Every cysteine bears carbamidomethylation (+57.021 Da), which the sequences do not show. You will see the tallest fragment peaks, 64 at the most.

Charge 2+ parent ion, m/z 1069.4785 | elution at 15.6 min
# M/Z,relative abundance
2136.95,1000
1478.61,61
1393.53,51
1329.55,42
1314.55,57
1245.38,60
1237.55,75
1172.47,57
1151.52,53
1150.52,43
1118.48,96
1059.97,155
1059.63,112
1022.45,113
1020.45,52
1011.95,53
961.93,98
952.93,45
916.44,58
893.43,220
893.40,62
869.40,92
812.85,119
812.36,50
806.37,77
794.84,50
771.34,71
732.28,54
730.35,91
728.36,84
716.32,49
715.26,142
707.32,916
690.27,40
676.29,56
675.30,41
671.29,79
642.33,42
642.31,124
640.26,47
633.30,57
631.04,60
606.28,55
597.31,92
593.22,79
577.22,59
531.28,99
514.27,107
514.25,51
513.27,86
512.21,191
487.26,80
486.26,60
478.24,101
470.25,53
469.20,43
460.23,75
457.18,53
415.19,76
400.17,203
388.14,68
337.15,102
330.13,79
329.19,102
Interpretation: VDN[Deamidated]ALQSGN[Deamidated]SQESVTEQDSK (uncertain, 50%); alternatively VDN[Deamidated]ALQSGNSQESVTEQDSK as its M+1 isotope (uncertain, 40%)
Precursor neutral mass: 2136.942 Da
Marked peaks for the leading candidate: 330.13: b3 | 388.14: int(QSGN[Deamidated]) | 514.25: b5 | 606.28: y5 | 642.31: b6 | 707.32: y6 | 812.85: y15²⁺ | 869.40: y16²⁺ | 893.43: y8 | 1022.45: y9 | 1150.52: y10 | 1151.52: y10+i | 1237.55: y11 | 1314.55: b13-H2O | 1478.61: y14-H2O

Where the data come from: The enzyme used for digestion was trypsin. The mass spectrometer used for acquisition was Q Exactive.